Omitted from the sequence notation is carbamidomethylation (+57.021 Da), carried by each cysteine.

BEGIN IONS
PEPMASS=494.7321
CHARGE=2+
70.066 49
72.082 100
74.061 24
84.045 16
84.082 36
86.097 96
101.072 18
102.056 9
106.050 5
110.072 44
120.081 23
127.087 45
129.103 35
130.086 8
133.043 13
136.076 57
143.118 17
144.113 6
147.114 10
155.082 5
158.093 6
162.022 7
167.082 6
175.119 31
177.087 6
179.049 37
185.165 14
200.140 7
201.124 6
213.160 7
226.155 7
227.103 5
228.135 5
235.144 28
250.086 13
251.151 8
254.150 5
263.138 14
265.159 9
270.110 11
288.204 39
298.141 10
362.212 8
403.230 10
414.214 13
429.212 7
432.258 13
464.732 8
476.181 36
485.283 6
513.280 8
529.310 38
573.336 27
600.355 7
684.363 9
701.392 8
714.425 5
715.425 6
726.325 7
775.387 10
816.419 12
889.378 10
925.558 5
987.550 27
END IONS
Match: VYLHPEAC (likely, 65%)
Precursor neutral mass: 987.450 Da
Interpreted peaks: 70.066 is imm. P, 72.082 is imm. V, 84.045 is imm. E-H2O, 86.097 is imm. L/I, 102.056 is imm. E, 110.072 is imm. H, 133.043 is imm. C(cam), 136.076 is imm. Y, 179.049 is y_1, 227.103 is int(PE), 235.144 is a_2, 250.086 is y_2, 251.151 is int(LH), 263.138 is b_2, 298.141 is int(PEA), 414.214 is int(YLH), 476.181 is y_4, 513.280 is b_4, 726.325 is y_6, 889.378 is y_7

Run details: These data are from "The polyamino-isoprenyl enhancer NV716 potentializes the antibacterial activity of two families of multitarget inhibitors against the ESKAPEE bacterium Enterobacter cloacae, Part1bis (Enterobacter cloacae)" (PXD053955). Sample species: Enterobacter cloacae. Conditions of this sample: strain: ATCC 23355; material: cell lysate; extract: streptavidin enrichment of click-labelled proteins. Proteins were cut into peptides with trypsin. Instrument for these spectra: Q Exactive Plus. These are deconvoluted peaks, so an ion of higher charge, the precursor included, can appear at its 1+ m/z.